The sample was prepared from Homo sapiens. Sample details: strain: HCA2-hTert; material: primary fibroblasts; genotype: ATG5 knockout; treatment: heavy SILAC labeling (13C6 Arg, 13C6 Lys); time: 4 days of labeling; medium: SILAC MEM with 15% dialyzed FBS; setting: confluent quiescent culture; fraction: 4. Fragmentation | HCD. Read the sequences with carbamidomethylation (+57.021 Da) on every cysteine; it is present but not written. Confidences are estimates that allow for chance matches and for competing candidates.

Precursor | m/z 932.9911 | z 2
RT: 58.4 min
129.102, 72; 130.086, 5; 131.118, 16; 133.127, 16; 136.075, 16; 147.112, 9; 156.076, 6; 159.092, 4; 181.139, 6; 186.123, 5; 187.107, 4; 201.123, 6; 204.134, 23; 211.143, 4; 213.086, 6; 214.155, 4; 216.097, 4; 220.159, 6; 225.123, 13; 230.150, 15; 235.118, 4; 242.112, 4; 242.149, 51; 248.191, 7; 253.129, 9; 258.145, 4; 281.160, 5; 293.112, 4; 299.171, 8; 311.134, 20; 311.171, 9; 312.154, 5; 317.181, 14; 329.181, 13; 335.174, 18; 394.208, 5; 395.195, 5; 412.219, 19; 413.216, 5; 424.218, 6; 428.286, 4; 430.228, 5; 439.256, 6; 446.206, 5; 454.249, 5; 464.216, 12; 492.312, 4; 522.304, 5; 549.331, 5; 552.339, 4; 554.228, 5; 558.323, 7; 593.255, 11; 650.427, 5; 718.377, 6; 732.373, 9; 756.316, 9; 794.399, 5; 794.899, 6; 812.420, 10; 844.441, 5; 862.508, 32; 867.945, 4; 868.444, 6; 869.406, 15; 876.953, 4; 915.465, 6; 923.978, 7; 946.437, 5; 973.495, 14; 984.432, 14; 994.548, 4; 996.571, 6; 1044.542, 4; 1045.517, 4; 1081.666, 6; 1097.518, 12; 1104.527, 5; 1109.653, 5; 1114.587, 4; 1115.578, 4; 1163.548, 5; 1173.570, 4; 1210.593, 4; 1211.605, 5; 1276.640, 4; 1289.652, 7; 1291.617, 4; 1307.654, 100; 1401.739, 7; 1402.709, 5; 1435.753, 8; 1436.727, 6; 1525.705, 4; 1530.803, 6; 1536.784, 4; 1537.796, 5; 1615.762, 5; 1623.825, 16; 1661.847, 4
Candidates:
1. LQSTKPIIDLYEEMGK (confidence 0.99)
Formula: C83H137N19O27S | Error: +1.3 ppm | Backbone bonds with an ion: 14 of 15 | Protein match: UMP-CMP kinase (CMPK1, P30085) | Residues: 156-171 | Protein's organism: Homo sapiens
Fragment ions:
mz,ion
129.102,y1-H2O
130.086,y1-NH3
136.075,Y immonium
147.112,y1
186.123,y2-H2O
187.107,y2-NH3
204.134,y2
211.143,int PI
214.155,a2
216.097,int QS
225.123,b2-NH3
230.150,int TK
242.149,b2
293.112,int YE
299.171,int STK-H2O
311.171,b3-H2O
312.154,b3-NH3
317.181,int STK
329.181,b3
335.174,y3
412.219,b4-H2O
430.228,b4
439.256,int PIID
446.206,y4-H2O
464.216,y4
552.339,int PIIDL
558.323,b5
593.255,y5
718.377,y12^2
756.316,y6
812.420,y14^2
869.406,y7
923.978,p-H2O^2
984.432,y8
996.571,b9
1081.666,a10
1097.518,y9
1109.653,b10
1210.593,y10
1211.605,y10 iso1
1289.652,y11-H2O
1307.654,y11
1435.753,y12
1530.803,b13
1536.784,y13
1537.796,y13 iso1
1623.825,y14
1661.847,b14